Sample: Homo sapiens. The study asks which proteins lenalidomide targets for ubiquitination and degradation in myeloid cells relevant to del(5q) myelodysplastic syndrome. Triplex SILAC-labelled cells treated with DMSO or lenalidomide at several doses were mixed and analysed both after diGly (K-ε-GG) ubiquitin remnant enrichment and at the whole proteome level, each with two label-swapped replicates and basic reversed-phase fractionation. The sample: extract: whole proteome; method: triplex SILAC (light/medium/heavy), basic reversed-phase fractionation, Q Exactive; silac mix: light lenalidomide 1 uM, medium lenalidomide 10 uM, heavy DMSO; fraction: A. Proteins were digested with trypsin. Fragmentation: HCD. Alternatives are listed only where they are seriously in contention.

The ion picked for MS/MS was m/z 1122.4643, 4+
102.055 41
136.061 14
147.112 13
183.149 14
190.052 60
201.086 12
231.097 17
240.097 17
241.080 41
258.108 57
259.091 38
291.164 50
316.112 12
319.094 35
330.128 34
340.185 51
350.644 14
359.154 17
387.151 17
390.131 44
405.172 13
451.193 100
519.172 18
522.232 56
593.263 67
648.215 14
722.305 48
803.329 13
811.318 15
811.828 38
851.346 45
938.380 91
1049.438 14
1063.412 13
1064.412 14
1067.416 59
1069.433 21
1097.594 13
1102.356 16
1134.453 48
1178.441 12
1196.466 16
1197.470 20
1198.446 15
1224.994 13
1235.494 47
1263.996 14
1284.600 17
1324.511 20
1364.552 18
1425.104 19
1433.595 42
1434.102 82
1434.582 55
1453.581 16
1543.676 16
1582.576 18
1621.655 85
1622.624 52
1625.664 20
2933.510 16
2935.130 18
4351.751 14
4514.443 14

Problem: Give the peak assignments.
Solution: y1 +K (147.112); y3 +GS (291.164); y4 +C(cam) (451.193); y5 +A (522.232); y6 +A (593.263); y7 +E (722.305); y8 +E (851.346); y9 +S (938.380); y10 +E (1067.416); y11 +E (1196.466); y12 +Q (1324.511); y13 +E (1453.581); y14 +E (1582.576); y23++ (1263.996); y26++ +PLE (1433.595); b1 +(ac)-M(ox) (190.052); b2 +E (319.094); b3 +A (390.131); b4 +E (519.172); b5 +E (648.215); b9 (1063.412); b10 +A (1134.453); b11 +T (1235.494); b12 +E (1364.552); b14 +QE (1621.655); b14++ (811.318); y10-H2O (1049.438); y11-H2O (1178.441); y26-NH3++ (1425.104); EA internal (201.086); TE internal (231.097); EQ-H2O internal (240.097); EE-H2O internal (241.080); EQ internal (258.108); EE internal (259.091); DAE internal (316.112); EAE internal (330.128); EPL internal (340.185); TEQ internal (359.154); EQE internal (387.151); immonium E (102.055); b9 isotope (1064.412); y11 isotope (1197.470); y26++ isotope (1434.102)

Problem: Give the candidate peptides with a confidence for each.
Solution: (ac)-M(ox)EAEESEKAATEQEPLEGTEQTLDAEEEQEESEEAAC(cam)GSK (99%)

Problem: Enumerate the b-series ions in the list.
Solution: b1, b2, b3, b4, b5, b9, b10, b11, b12 and b14.